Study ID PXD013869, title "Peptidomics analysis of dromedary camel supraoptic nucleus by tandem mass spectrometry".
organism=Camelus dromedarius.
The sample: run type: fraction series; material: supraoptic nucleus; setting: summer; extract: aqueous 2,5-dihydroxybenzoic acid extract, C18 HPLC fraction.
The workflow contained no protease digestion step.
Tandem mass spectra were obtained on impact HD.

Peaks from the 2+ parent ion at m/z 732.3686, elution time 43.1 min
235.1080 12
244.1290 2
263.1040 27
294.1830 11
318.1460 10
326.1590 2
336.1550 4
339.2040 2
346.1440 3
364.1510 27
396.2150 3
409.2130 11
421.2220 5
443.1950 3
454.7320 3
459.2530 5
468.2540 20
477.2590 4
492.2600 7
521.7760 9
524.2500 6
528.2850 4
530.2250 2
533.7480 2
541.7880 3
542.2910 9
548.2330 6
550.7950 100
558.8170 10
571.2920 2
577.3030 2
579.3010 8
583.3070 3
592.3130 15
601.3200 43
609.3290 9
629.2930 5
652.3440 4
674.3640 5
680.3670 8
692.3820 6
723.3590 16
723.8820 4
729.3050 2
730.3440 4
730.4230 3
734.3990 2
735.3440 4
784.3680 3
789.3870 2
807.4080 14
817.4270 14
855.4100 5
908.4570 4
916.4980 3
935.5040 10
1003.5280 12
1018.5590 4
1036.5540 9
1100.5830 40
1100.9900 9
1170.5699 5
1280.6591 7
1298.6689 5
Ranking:
  DFTPSVHASLDKF: confident
Formula: C67H98N16O21; Theoretical neutral mass: 1462.7092 Da; Precursor error: +9.2 ppm; Observed mass: 1462.723 Da; Order taken from the database: D1-F2, S9-L10, K12-F13
Fragment annotation:
550.7950,y10 2+
601.3200,y11 2+
1100.5830,y10
364.1510,b3
263.1040,b2
723.3590,parent-H2O 2+
817.4270,y7
1003.5280,y9
235.1080,a2
409.2130,y3
294.1830,y2
609.3290,y5
579.3010,internal PSVHAS
680.3670,y6
492.2600,internal PSVHA
548.2330,b5
421.2220,internal PSVH
855.4100,b8
629.2930,b6-H2O
336.1550,a3
346.1440,b3-H2O
541.7880,y10-H2O 2+
916.4980,y8
443.1950,b4-H2O
784.3680,b7
530.2250,b5-H2O
244.1290,internal DK